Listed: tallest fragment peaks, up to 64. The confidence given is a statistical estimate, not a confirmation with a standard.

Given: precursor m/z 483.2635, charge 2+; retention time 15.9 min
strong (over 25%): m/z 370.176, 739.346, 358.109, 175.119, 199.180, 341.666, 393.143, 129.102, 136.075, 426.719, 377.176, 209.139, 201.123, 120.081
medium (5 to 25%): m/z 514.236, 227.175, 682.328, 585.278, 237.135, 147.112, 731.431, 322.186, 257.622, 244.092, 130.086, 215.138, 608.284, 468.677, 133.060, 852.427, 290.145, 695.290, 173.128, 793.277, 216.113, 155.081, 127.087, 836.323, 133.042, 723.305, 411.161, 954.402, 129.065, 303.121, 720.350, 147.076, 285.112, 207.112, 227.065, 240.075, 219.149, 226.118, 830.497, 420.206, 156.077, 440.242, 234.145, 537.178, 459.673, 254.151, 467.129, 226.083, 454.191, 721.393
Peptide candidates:
* ILGPAHSDR - 0.99
Molecular formula: C41H68N14O13
Precursor mass error: +3.5 ppm
Bonds covered: 8 of 8
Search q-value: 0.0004
Neutral mass: 964.512 Da
Order not shown by the fragments: none
Peaks accounted for: y7^2+ 370.176, y7 739.346, y1 175.119, a2 199.180, y6^2+ 341.666, y8^2+ 426.719, y3 377.176, y4 514.236, b2 227.175, y6 682.328, y5 585.278, y4^2+ 257.622, y8 852.427, y2 290.145, internal-GP 155.081, internal-GP-CO 127.087, internal-AHSD 411.161, internal-GPA 226.118

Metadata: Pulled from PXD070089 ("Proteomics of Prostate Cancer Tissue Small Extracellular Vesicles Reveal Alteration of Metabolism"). organism=Mus musculus. The study compares the proteome of small extracellular vesicles isolated from orthotopic prostate tumours in nude mice with those from normal prostate tissue, to find metabolic changes linked to prostate cancer. Tumours came from implanted luciferase-labelled prostate cancer cells, and tissues were harvested after four weeks. Experimental condition: material: prostate tissue small extracellular vesicles; extract: ultracentrifugation with iodixanol density cushion. Enzyme used for proteolysis: trypsin. Recorded with HCD fragmentation (instrument: Q Exactive HF).